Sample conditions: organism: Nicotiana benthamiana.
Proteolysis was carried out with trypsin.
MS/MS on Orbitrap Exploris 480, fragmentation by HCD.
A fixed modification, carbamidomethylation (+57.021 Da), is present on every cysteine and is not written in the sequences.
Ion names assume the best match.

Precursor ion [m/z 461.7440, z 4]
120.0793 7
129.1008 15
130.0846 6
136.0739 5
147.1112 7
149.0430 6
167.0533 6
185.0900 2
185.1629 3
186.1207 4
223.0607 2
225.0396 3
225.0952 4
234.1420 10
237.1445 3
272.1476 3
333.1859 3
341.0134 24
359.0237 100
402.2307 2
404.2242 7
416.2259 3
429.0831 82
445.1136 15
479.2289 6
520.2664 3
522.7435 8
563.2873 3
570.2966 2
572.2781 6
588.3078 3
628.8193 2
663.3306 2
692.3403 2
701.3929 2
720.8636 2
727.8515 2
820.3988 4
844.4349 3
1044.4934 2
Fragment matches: 120.0793 b3-H2O²⁺, 129.1008 y1-H2O, 130.0846 y1-NH3, 147.1112 y1, 234.1420 y2, 333.1859 internal GKF, 404.2242 b4, 479.2289 y8²⁺, 522.7435 y9²⁺, 570.2966 b6-H2O, 572.2781 y10²⁺, 588.3078 b6, 628.8193 y11²⁺, 663.3306 y12-H2O²⁺, 692.3403 y6, 701.3929 b7, 720.8636 y13²⁺, 820.3988 y7, 1044.4934 y9
Top hit: AGKFPSLVSHQESLESK
Conf.: 0.99
Alternative assignments: none in contention
PTMs: none
Monoisotopic mass: 1842.9476 Da
Error: -0.4 ppm
Share of listed intensity explained: 26%
Backbone bonds with an ion: 9 of 16
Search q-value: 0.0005
Precursor neutral mass: 1842.947 Da
Order taken from the database: A1-F4, P5-S6, E12-E15